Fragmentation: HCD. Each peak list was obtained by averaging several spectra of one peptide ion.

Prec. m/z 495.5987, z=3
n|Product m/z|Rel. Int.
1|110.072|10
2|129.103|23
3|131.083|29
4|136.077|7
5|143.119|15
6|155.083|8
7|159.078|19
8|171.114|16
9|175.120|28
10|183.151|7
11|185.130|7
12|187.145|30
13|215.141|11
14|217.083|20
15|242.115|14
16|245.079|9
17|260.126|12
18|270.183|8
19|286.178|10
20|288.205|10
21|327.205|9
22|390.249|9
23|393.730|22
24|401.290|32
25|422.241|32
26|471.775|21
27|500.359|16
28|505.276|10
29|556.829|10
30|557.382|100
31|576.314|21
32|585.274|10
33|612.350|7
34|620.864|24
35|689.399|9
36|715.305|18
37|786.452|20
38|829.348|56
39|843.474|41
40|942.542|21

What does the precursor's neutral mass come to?
That works out to 1483.774 Da: (m/z − 1.00728) × 3.

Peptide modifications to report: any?
None to report.

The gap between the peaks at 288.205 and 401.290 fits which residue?
The interval measures 113.085 and matches leucine or isoleucine (L/I), residue mass 113.084.

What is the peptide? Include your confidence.
#1 DEGRAGENVGVLLR: 0.99

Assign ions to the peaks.
175.120	y1
288.205	y2
401.290	y3
500.359	y4
557.382	y5
620.864	y12(2+)
245.079	b2
715.305	b7
829.348	b8
612.350	y12-17(2+)
217.083	a2
270.183	int(GVL)

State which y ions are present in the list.
y1, y2, y3, y4, y5 and y12.

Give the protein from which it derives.
Elongation factor Tu 2 (tufB, P0CE48), residues 267 to 280; number of other genes with the same peptide: 1.